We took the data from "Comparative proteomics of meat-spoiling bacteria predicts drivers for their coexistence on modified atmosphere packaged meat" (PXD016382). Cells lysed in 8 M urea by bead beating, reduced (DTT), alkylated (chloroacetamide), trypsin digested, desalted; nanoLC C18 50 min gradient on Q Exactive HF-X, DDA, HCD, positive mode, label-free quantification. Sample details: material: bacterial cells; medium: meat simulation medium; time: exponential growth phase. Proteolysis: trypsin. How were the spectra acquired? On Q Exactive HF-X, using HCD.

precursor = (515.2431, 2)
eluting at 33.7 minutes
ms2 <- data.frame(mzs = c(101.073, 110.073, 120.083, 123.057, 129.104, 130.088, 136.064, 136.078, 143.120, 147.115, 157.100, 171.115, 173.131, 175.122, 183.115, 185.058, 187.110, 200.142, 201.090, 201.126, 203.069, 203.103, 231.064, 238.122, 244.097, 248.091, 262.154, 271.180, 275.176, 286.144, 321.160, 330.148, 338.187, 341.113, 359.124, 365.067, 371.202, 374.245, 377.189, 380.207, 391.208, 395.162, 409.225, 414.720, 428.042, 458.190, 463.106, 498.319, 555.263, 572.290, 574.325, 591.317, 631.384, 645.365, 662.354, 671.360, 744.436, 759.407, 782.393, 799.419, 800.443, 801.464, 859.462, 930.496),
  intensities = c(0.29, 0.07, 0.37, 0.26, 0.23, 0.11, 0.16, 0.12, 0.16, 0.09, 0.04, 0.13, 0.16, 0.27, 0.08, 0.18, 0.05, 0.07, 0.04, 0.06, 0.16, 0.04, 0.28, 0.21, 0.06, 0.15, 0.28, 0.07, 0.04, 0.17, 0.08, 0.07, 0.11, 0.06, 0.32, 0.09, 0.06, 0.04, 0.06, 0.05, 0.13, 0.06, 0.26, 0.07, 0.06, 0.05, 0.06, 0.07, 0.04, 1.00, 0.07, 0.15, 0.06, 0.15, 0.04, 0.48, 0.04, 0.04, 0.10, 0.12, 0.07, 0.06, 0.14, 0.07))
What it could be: {"DDQVYAYR": "99%"}
Mods: none
Formula: C45H64N12O16
Error: +14.9 ppm
Matched intensity: 43%
Bonds covered: 6 of 7
Residues the ladder does not order: none
Marked peaks: 572.290 = y4+; 671.360 = y5+; 359.124 = b3+; 101.073 = immonium Q; 231.064 = b2+; 175.122 = y1+; 409.225 = y3+; 203.069 = a2+; 136.078 = immonium Y; 799.419 = y6+; 338.187 = y2+; 782.393 = y6-NH3+; 321.160 = y2-NH3+; 341.113 = b3-H2O+; 458.190 = b4+; 555.263 = y4-NH3+
Likely interfering peptide: VADVAAEVQK, 2+, precursor 515.29. Ions: 147.115 = y1+; 171.115 = b2+; 275.176 = y2+; 286.144 = b3+; 374.245 = y3+; 574.325 = y5+; 645.365 = y6+; 744.436 = y7+; 859.462 = y8+; 930.496 = y9+